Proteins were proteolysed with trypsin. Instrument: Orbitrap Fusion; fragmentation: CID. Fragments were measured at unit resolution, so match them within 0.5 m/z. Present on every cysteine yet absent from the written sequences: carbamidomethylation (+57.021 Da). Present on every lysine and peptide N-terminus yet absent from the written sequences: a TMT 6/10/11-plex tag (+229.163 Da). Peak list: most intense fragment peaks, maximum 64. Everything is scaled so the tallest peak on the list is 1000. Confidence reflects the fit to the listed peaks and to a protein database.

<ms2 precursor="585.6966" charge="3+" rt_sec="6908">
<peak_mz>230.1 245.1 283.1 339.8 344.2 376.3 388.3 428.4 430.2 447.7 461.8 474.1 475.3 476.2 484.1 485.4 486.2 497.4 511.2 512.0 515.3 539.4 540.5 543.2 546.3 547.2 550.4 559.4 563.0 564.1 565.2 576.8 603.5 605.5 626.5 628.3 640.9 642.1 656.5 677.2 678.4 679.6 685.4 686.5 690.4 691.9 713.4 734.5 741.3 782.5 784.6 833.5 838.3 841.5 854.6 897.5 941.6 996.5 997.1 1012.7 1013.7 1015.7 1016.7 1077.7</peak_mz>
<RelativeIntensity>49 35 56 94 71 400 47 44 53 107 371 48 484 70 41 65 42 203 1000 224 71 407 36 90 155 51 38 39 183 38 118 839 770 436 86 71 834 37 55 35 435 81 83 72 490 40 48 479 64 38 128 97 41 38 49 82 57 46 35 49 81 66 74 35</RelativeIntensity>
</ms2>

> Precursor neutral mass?
The neutral mass is 1754.068 Da, from (m/z − 1.00728) × 3.

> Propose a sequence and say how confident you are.
- VVHLPFVMGAVK (confidence 0.99)

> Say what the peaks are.
- 511.2: b7++
- 576.8: b8++
- 640.9: b10++
- 603.5: y4
- 690.4: b11++
- 475.3: y2
- 734.5: y5
- 605.5: b9++
- 678.4: b4
- 539.4: y8++
- 376.3: y1
- 461.8: b6++
- 546.3: y3
- 565.2: b3
- 833.5: y6
- 339.8: b4++
- 679.6: b4 isotope
- 476.2: y2 isotope
- 283.1: b3++
- 388.3: b5++
- 428.4: b2
- 1077.7: y8